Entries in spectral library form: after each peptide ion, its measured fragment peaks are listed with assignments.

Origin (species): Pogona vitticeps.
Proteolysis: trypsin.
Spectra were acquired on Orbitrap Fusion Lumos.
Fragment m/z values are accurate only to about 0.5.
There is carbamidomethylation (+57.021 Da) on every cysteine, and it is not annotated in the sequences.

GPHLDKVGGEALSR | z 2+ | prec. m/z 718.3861
(175.23, 35) y1+
(223.29, 44)
(239.28, 21)
(240.26, 31)
(251.21, 84)
(257.18, 19)
(262.21, 24) y2+
(274.27, 141) b3-H2O+
(292.22, 285) b3+
(348.25, 22)
(366.26, 57)
(369.26, 27)
(377.32, 106) a4+
(386.29, 17)
(387.27, 24) b4-H2O+
(405.30, 165) b4+
(446.35, 79) y4+
(482.33, 22)
(483.51, 25)
(494.37, 43)
(502.39, 21) b5-H2O+
(515.30, 24)
(516.44, 28)
(520.39, 218) b5+
(537.39, 20)
(565.40, 28)
(573.03, 42)
(575.36, 53) y5+
(579.32, 62)
(580.39, 32)
(582.58, 24)
(587.16, 24)
(593.45, 40)
(603.49, 17)
(621.74, 28)
(624.18, 27)
(628.14, 21)
(632.49, 139) y6+
(641.62, 999) y12++
(646.27, 37)
(648.43, 128) b6+
(650.42, 38)
(654.35, 38)
(656.74, 20)
(660.35, 21)
(663.43, 25)
(671.64, 44)
(675.06, 36)
(677.12, 90)
(680.72, 40)
(689.50, 648) y7+
(694.92, 43)
(701.06, 313)
(709.34, 357) precursor-H2O++
(710.03, 194)
(729.48, 115) b7-H2O+
(747.47, 209) b7+
(752.73, 20)
(756.55, 21)
(763.50, 44)
(765.63, 17)
(767.43, 30)
(770.54, 40) y8-H2O+
(788.51, 436) y8+
(799.43, 25)
(802.48, 21)
(804.53, 55) b8+
(810.69, 21)
(816.61, 27)
(834.34, 29)
(838.57, 37)
(856.56, 24)
(859.53, 21)
(865.26, 17)
(870.49, 26)
(872.55, 43)
(895.69, 19)
(897.43, 18)
(899.53, 26) y9-NH3+
(916.55, 515) y9+
(923.69, 18)
(930.98, 20)
(935.61, 29)
(936.46, 69)
(957.40, 32)
(960.33, 25)
(985.59, 31)
(990.61, 62) b10+
(1014.55, 49) y10-NH3+
(1031.56, 982) y10+
(1049.72, 30)
(1061.64, 28) b11+
(1064.56, 18)
(1114.67, 31)
(1126.67, 32) y11-H2O+
(1144.66, 716) y11+
(1174.66, 40) b12+
(1178.70, 53)
(1261.70, 37) b13+
(1281.71, 255) y12+
Match confidence: 0.99